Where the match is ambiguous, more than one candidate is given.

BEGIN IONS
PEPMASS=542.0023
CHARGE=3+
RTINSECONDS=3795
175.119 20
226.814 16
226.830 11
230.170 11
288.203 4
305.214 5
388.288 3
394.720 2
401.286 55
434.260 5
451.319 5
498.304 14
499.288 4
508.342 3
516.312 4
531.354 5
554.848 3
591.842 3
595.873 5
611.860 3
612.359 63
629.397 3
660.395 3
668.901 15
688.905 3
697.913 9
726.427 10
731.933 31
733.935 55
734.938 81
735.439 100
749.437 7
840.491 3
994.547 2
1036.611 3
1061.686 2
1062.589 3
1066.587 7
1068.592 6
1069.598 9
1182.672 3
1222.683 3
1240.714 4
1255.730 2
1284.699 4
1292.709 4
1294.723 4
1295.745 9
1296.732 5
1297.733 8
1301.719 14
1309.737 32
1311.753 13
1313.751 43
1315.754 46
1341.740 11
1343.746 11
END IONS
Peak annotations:
- y(1), 175.119
- y(2), 288.203
- y(3), 401.286
- y(4), 516.312
- y(5), 629.397
- y(6)++, 531.354
- y(7)++, 595.873
- b(1), 434.260
- b(3)++, 498.304
- b(4)++, 554.848
- b(5)++, 612.359
- b(6)++, 668.901
- y(4)-NH3, 499.288
- whole tag, 305.214
Possible sequences:
1) [TMTpro]-EEK[TMTpro]LDILR (99%)
Mods: a TMTpro tag on the N-terminus and a TMTpro tag on K3
Formula: C60[13C]14H128N14[15N]4O21
Error: -0.1 ppm
Cleavages seen: 7 of 7
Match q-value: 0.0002
Observed mass: 1622.985 Da
Residues the ladder does not order: none

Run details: The peptides come from proteins digested with trypsin. Source instrument: Orbitrap Fusion Lumos.